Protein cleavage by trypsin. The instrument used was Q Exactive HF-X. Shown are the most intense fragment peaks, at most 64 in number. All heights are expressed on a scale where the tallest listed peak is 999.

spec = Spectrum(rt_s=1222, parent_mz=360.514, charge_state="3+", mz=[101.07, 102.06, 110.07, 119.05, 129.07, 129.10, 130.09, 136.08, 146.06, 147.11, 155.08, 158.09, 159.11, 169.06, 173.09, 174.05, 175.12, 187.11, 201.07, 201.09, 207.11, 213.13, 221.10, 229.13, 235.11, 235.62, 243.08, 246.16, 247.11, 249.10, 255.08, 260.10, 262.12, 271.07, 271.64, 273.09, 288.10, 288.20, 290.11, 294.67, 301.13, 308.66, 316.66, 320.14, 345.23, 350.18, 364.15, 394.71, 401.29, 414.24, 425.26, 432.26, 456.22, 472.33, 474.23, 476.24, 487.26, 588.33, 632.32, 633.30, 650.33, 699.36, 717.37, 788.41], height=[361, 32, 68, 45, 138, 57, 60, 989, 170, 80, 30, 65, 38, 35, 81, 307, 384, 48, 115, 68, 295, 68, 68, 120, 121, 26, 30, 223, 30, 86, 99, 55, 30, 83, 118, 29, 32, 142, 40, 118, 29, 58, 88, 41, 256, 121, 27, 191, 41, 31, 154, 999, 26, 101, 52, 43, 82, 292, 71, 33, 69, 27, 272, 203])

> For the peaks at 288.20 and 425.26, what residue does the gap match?
The residue matching the gap of 137.06 is histidine (H), residue mass 137.06.

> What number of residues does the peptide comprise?
It has 9 residues.

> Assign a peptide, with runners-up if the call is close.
{"GAYAEYHLR": "99%"}

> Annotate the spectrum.
a2 (101.07) | E immonium (102.06) | H immonium (110.07) | b2 (129.07) | Y immonium (136.08) | y1-NH3 (158.09) | internal AE-CO (173.09) | y1 (175.12) | internal AE (201.09) | internal AY-CO (207.11) | y3²⁺ (213.13) | internal AY (235.11) | y2 (288.20) | y4²⁺ (294.67) | internal YH (301.13) | y5-H2O²⁺ (350.18) | internal YAE (364.15) | y6²⁺ (394.71) | y3 (425.26) | y7²⁺ (476.24) | y4 (588.33) | y5-H2O (699.36) | y5 (717.37) | y6 (788.41)